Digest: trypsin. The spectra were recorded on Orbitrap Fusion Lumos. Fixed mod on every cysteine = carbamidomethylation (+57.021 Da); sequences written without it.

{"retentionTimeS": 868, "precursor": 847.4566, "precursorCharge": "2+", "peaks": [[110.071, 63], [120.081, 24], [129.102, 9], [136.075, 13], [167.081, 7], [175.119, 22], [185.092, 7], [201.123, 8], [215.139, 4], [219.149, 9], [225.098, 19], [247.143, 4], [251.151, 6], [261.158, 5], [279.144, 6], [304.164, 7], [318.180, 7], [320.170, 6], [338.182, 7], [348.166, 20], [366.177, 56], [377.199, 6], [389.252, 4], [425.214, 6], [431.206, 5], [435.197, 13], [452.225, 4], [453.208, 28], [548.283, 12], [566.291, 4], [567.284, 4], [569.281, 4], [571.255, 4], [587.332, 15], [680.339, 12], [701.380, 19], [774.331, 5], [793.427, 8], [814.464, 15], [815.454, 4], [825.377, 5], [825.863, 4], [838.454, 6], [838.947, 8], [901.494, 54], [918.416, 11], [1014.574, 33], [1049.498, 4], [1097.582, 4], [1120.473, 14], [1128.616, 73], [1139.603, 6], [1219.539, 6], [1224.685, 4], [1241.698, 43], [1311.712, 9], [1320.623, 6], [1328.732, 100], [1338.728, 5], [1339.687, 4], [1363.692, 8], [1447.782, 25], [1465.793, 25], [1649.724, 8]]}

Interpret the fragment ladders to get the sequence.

For the precursor at m/z 847.4566 in charge state 2+, the neutral mass is 1692.899 Da.

Reading the y ions from the C-terminus, with water plus a proton (19.018) as the start:
y1 175.119: +156.101 = R
y3 377.199: +202.080 = a gap that could be A + M, or T + T
y5 587.332: +210.133 = a gap that could be L/I + P
y6 701.380: +114.048 = N
y7 814.464: +113.084 = L/I
y8 901.494: +87.030 = S
y9 1014.574: +113.080 = L/I
y10 1128.616: +114.042 = N
y11 1241.698: +113.082 = L/I
y12 1328.732: +87.034 = S
y13 1465.793: +137.061 = H
The last y ion falls 228.11 short of MH+, which corresponds to a gap that could be D + L/I, or E + V, or M + P

b ladder (N-terminus first), start = proton (1.007):
b 366.177: +365.170 = a stretch of undetermined residues
b 453.208: +87.031 = S
b 566.291: +113.083 = L/I
b 680.339: +114.048 = N
b 793.427: +113.088 = L/I

Together the steps give [gap 228.11]HSLNLSLN[gap 210.133][gap 202.080]R, with each open stretch written as its mass. I and L are not distinguished.

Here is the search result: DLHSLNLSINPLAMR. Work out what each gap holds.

The gap of 228.11 is DL, calculated 228.111.
The gap of 210.133 is PL, calculated 210.137.
The gap of 202.080 is AM, calculated 202.078.
Peptide mass: 1692.898 Da (calculated).

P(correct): 0.99
Ion assignments:
1328.732  y(12)
1128.616  y(10)
110.071  immonium H
366.177  b(3)
901.494  y(8)
1241.698  y(11)
1014.574  y(9)
453.208  b(4)
1447.782  y(13)-18
1465.793  y(13)
175.119  y(1)
348.166  b(3)-18
225.098  internal-HS
701.380  y(6)
814.464  y(7)
587.332  y(5)
435.197  b(4)-18
680.339  b(6)
548.283  b(5)-18
1311.712  y(12)-17
793.427  b(7)
838.947  precursor-17^2
201.123  a(2)
338.182  a(3)
377.199  y(3)
425.214  a(4)
838.454  precursor-18^2
251.151  internal-LH
452.225  internal-HSLN
1224.685  y(11)-17
566.291  b(5)